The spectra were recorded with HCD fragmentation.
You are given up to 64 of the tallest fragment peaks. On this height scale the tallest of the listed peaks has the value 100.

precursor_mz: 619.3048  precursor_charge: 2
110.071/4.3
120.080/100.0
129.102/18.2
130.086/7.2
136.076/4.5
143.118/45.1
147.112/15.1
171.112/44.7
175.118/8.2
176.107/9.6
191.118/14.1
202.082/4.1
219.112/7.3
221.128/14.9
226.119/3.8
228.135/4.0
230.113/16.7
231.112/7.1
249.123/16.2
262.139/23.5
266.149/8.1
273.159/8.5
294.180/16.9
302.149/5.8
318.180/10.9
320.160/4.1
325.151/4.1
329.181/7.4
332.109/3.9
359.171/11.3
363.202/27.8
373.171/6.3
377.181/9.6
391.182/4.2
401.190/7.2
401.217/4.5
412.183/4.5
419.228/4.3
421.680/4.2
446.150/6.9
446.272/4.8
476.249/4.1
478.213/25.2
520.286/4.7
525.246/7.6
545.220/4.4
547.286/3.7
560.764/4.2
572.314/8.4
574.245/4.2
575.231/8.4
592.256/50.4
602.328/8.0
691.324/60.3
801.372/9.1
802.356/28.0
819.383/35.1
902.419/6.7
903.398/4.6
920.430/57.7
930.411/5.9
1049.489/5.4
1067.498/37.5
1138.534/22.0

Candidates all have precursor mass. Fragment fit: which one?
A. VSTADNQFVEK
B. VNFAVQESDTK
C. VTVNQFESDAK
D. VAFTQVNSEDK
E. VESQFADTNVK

D = VAFTQVNSEDK.

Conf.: 99%
Assigned peaks: 120.080 = immonium F, 691.324 = y6, 920.430 = y8, 592.256 = y5, 143.118 = a2, 171.112 = b2, 1067.498 = y9, 819.383 = y7, 802.356 = y7-NH3, 478.213 = y4, 262.139 = y2, 1138.534 = y10, 129.102 = y1-H2O, 230.113 = int TQ, 249.123 = int FT, 147.112 = y1, 221.128 = int FT-CO, 191.118 = int AF-CO, 359.171 = int FTQ-H2O, 318.180 = b3, 377.181 = int FTQ, 801.372 = y7-H2O, 575.231 = y5-NH3, 525.246 = y9-H2O 2+, 329.181 = int TQV, 219.112 = int AF, 130.086 = y1-NH3, 401.190 = y7-H2O 2+, 231.112 = int FT-H2O, 446.150 = int NSED, 902.419 = y8-H2O, 373.171 = y3-H2O, 302.149 = int AFT-H2O, 1049.489 = y9-H2O, 903.398 = y8-NH3, 401.217 = b4-H2O, 419.228 = b4, 574.245 = y5-H2O, 391.182 = y3, 560.764 = y10-H2O 2+, 202.082 = int NS, 476.249 = int FTQV, 320.160 = int AFT, 228.135 = int QV, 332.109 = int SED, 547.286 = b5